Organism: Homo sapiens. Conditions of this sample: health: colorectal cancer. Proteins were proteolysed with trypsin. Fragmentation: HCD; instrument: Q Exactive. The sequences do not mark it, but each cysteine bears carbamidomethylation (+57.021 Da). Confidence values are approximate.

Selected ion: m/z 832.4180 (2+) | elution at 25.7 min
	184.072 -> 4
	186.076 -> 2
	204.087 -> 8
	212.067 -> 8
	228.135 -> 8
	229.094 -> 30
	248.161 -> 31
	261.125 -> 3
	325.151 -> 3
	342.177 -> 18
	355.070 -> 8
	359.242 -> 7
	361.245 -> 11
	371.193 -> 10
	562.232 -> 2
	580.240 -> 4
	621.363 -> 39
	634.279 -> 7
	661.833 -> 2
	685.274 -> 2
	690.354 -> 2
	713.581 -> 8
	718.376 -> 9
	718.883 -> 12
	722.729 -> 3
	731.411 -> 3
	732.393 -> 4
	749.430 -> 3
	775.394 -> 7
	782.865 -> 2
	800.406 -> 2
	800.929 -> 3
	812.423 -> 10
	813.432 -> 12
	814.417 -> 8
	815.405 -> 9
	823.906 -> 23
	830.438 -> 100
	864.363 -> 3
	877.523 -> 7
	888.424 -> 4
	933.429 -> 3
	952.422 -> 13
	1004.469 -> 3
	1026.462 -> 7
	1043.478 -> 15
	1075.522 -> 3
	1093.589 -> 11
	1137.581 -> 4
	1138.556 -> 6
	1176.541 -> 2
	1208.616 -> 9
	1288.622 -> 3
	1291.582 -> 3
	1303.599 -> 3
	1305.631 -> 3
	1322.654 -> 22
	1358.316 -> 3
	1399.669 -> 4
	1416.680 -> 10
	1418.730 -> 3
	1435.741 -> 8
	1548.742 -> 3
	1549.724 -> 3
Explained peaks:
m/z 212.067: b2-NH3
m/z 228.135: internal NL
m/z 229.094: b2
m/z 248.161: y2
m/z 261.125: internal PY
m/z 325.151: b3-NH3
m/z 342.177: b3
m/z 361.245: y3
m/z 621.363: y5
m/z 661.833: y11^2
m/z 718.376: y12^2
m/z 718.883: y12^2+i
m/z 731.411: y6-H2O
m/z 732.393: y6-NH3
m/z 775.394: y13^2
m/z 823.906: precursor-NH3^2
m/z 877.523: y7
m/z 1026.462: b9-NH3
m/z 1043.478: b9
m/z 1093.589: y9
m/z 1208.616: y10
m/z 1303.599: b11
m/z 1305.631: y11-NH3
m/z 1322.654: y11
m/z 1416.680: b12
m/z 1418.730: y12-NH3
m/z 1435.741: y12
Peptide call: NNLNDSEKQPYITK
Confidence: 99%
Chemical formula: C71H114N20O26; Calculated monoisotopic mass: 1662.8213 Da; Mass error: +0.1 ppm; Intensity explained: 53%; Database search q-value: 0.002; Taxon: Homo sapiens; Precursor neutral mass: 1662.821 Da